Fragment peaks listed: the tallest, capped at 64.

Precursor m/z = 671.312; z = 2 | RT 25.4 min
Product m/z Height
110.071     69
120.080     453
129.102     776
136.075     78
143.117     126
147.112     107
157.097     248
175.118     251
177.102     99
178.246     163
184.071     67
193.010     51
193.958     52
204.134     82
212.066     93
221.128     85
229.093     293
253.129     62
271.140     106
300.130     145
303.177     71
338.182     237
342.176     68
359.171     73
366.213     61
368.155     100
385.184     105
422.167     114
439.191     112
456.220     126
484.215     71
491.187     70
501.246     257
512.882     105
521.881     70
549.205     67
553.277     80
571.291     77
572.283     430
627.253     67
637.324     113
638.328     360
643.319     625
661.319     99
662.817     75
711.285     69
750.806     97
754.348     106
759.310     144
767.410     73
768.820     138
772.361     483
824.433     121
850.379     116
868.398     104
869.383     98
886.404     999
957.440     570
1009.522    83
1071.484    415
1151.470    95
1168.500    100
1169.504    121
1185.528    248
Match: GVNNANEAAYYR
Confidence: firm
Modifications: none
Molecular formula: C57H84N18O20
Explained intensity: 65%
Bonds covered: 10 of 11
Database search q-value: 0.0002
Stretches of unproven order: G1-V2
Assigned peaks: y1 (175.118) | y2 (338.182) | y3 (501.246) | y4 (572.283) | y5 (643.319) | y6 (772.361) | y7 (886.404) | y8 (957.440) | y9 (1071.484) | y10 (1185.528) | b2 (157.097) | b3 (271.140) | b4 (385.184) | b5 (456.220) | y3-NH3 (484.215) | y6-H2O (754.348) | y7-H2O (868.398) | y7-NH3 (869.383) | y10-NH3 (1168.500) | b3-H2O (253.129) | b4-NH3 (368.155) | b5-NH3 (439.191) | a2 (129.102) | int(NN) (229.093) | int(NNA) (300.130) | imm. Y (136.075) | y10-NH3+i (1169.504)

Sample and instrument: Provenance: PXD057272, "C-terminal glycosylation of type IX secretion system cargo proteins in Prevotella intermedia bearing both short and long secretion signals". Sample origin: Prevotella intermedia ATCC 25611 = DSM 20706. The sample: strain: ATCC 25611; medium: brain-heart infusion and tryptic soy broth with hemin, vitamin K and cysteine; time: 24 h growth. The proteins had been digested by trypsin. These are HCD spectra acquired on Orbitrap Fusion Lumos.